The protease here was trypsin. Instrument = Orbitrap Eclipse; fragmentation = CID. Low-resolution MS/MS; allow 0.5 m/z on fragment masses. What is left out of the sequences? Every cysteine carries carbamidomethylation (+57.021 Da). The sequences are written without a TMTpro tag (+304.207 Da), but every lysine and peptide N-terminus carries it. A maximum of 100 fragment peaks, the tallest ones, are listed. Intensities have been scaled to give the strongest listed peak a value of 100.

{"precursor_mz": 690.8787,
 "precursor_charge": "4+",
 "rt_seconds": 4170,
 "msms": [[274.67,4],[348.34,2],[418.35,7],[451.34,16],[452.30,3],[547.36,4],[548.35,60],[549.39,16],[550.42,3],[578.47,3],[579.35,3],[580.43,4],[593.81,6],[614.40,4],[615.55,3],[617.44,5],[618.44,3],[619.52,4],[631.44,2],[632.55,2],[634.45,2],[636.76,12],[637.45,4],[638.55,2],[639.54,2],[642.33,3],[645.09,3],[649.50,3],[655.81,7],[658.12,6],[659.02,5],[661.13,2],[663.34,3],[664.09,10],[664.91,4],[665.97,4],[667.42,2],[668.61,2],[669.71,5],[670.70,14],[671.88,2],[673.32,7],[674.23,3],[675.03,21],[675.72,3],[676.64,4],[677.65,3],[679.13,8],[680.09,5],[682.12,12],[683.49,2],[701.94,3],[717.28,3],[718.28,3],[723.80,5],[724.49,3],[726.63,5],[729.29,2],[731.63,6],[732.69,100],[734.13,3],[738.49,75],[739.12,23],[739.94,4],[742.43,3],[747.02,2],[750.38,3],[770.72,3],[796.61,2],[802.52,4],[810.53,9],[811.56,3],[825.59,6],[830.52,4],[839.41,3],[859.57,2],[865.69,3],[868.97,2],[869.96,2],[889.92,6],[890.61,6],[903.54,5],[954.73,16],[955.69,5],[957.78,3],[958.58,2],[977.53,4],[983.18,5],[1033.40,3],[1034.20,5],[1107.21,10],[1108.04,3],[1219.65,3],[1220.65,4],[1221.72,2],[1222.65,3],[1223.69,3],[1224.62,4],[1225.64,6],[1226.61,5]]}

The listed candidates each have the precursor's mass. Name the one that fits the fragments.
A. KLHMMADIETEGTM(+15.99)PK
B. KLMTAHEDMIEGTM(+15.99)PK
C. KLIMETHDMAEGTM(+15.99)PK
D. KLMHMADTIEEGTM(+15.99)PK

The answer is D, KLMHMADTIEEGTM(+15.99)PK.

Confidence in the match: high, 99%
Peaks accounted for: 451.34 -> y(1), 548.35 -> y(2), 1224.62 -> y(8), 954.73 -> b(11)^2, 636.76 -> b(11)^3, 1107.21 -> b(14)^2, 738.49 -> b(14)^3, 452.30 -> y(1) iso1, 549.39 -> y(2) iso1